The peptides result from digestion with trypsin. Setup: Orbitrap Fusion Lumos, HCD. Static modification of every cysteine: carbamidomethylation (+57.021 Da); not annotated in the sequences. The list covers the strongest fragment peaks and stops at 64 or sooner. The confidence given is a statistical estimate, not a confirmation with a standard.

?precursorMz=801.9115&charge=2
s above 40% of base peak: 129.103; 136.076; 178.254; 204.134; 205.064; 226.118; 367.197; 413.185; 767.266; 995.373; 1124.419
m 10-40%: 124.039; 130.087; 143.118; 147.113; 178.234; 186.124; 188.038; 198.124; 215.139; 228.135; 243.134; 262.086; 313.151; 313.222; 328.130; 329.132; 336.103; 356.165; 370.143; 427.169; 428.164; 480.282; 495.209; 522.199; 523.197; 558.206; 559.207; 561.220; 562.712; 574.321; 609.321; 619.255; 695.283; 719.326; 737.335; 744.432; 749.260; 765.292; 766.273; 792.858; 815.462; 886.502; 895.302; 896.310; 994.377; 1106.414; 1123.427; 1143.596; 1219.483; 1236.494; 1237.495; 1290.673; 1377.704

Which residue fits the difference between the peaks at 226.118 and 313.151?
Delta = 87.033; match: serine (S) (residue mass 87.032).

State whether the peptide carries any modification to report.
None to report.

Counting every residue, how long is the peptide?
It contains 15 residues.

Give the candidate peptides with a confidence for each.
1. PQSFEQAAGLAENLK	99%

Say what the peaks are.
129.103 (y1-H2O); 130.087 (y1-NH3); 147.113 (y1); 198.124 (a2); 226.118 (b2); 313.151 (b3); 574.321 (y5); 744.432 (y7); 815.462 (y8); 886.502 (y9); 1143.596 (y11); 1290.673 (y12); 1377.704 (y13)

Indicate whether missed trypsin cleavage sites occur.
Zero.